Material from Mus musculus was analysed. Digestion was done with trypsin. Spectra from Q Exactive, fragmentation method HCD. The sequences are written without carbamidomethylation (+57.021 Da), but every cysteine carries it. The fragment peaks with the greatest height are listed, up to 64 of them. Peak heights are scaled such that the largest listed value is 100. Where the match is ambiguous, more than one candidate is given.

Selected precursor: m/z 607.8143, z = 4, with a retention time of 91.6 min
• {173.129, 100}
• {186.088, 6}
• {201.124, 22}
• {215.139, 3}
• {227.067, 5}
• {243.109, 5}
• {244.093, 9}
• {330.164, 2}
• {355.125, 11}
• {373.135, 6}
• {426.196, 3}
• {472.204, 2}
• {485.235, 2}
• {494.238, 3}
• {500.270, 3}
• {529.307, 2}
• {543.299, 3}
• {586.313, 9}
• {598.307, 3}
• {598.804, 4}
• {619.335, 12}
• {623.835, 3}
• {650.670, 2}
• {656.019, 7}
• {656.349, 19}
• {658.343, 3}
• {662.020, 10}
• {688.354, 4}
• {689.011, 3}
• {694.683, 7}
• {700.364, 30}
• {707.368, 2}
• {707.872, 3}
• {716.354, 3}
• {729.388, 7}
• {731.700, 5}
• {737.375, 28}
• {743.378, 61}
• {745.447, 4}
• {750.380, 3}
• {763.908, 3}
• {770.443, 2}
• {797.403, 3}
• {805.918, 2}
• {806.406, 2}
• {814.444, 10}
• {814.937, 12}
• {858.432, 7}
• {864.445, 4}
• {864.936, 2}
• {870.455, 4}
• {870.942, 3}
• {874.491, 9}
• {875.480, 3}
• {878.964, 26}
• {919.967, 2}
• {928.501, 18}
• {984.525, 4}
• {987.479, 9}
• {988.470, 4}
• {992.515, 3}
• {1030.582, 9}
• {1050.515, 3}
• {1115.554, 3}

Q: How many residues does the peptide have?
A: Number of residues: 21.

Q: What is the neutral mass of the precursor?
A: The m/z less the proton mass (1.00728), all multiplied by 4, is 2427.228 Da.

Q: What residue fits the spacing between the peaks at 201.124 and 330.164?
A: The match is glutamate (E): gap 129.040, residue mass 129.043.

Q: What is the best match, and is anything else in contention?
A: SLEDQVETLRAAKEEAERPEK
Conf.: 99%

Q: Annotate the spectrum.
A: a2 at 173.129, y19+++ at 743.378, y18+++ at 700.364, y15++ at 878.964, b2 at 201.124, y16++ at 928.501, y16+++ at 619.335, int. EDQ-H2O at 355.125, y17+++ at 662.020, y14++ at 814.444, int. DQ at 244.093, y8 at 987.479, y15+++ at 586.313, y7 at 858.432, y6 at 729.388, int. EDQ at 373.135, y15-NH3++ at 870.455, y8++ at 494.238, y14+++ at 543.299, y17++ at 992.515, y5 at 658.343, y12++ isotope at 707.872, int. TL at 215.139, y13++ at 763.908, y9 at 1115.554, int. EDQV at 472.204, b3 at 330.164, y4 at 529.307, y14-NH3++ at 805.918, y16-NH3++ at 919.967, y8-H2O++ at 485.235, y12++ at 707.368
Further peaks fit a co-eluting peptide: NAGVEGSLIVEK, 2+, precursor 608.33. Ions: b2 at 186.088, b3 at 243.109, y7 at 745.447, y8 at 874.491, y10 at 1030.582